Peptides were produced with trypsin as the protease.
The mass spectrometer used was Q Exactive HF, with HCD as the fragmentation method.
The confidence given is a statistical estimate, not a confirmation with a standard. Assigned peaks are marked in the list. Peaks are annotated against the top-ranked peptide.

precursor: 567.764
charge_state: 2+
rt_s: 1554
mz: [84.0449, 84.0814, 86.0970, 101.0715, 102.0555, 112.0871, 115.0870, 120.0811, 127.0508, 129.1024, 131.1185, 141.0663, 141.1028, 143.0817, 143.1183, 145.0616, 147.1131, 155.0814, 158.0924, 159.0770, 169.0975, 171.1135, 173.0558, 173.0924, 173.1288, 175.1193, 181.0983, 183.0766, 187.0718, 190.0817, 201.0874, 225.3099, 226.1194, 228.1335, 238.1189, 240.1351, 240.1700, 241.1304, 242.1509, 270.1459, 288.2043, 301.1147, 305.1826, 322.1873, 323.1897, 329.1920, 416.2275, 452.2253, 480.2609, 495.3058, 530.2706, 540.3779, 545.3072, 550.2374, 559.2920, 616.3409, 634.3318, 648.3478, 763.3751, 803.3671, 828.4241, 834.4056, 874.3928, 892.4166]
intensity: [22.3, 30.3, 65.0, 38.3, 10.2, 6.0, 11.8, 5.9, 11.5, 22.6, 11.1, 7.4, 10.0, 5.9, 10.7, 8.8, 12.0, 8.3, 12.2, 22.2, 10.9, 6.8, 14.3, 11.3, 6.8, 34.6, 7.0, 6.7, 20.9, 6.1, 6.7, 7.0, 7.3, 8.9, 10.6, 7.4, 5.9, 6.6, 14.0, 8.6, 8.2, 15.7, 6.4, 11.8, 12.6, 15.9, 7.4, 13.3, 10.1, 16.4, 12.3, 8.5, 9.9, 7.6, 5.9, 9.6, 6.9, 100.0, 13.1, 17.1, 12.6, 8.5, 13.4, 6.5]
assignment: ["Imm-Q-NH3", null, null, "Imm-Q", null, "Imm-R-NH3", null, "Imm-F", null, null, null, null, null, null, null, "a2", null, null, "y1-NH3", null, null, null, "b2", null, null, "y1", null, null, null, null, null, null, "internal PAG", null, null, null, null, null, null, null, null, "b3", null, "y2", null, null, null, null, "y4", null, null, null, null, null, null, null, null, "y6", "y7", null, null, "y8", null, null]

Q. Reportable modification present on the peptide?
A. The answer is no.

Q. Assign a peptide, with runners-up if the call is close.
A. GDQADPAGTFR
Reliability: 0.99
Looks chimeric with: DALGPTAAQAGSENSPGR/3 at m/z 566.94, with b2 = 187.0718, y3 = 329.1920, y4 = 416.2275, y5 = 530.2706, y8 = 803.3671